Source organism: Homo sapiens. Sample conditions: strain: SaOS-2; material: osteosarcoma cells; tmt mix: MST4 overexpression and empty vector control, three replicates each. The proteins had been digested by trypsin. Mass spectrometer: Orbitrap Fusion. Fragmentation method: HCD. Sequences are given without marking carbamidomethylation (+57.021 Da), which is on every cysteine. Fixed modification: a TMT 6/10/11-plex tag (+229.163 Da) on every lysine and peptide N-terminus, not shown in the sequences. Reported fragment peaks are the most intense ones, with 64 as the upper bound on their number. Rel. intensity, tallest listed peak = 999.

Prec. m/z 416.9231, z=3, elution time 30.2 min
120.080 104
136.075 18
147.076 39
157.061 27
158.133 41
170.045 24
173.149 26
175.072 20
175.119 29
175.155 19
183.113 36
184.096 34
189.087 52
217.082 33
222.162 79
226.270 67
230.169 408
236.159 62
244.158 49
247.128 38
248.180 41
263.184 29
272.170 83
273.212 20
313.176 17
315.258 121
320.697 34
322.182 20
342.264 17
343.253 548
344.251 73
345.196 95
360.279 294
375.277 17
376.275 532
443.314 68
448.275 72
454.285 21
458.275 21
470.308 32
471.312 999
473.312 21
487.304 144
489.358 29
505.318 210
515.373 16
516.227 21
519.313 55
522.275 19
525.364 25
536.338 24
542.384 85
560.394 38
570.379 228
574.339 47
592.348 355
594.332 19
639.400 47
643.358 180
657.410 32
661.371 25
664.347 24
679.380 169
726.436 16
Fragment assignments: y1 +K at 376.275; y2 +E at 505.318; y3 +S at 592.348; y4 +S at 679.380; b1 +I at 343.253; b2 +Q at 471.312; b3 +V at 570.379; b4 +S at 657.410; y2-18 at 487.304; y2-18(2+) at 244.158; y3-18 at 574.339; y4-18 at 661.371; b2-17 at 454.285; b4-18 at 639.400; b5-18 at 726.436; a1 at 315.258; a2 at 443.314; a3 at 542.384; internal SS-28 at 147.076; internal SS-18 at 157.061; internal SS at 175.072; internal SE-28 at 189.087; internal SE at 217.082; intact tag at 230.169
Shortlist: {"IQVSSEK": 0.99}
Modifications: only the fixed ones | Elemental formula: C49[13C]8H99N11[15N]2O17 | Calculated monoisotopic mass: 1247.7491 Da | Intensity explained: 69% | Bonds covered: 6 of 6 | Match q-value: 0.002 | From protein: Cell cycle and apoptosis regulator protein 2 (CCAR2, Q8N163) | Taxon: Homo sapiens | Order not shown by the fragments: none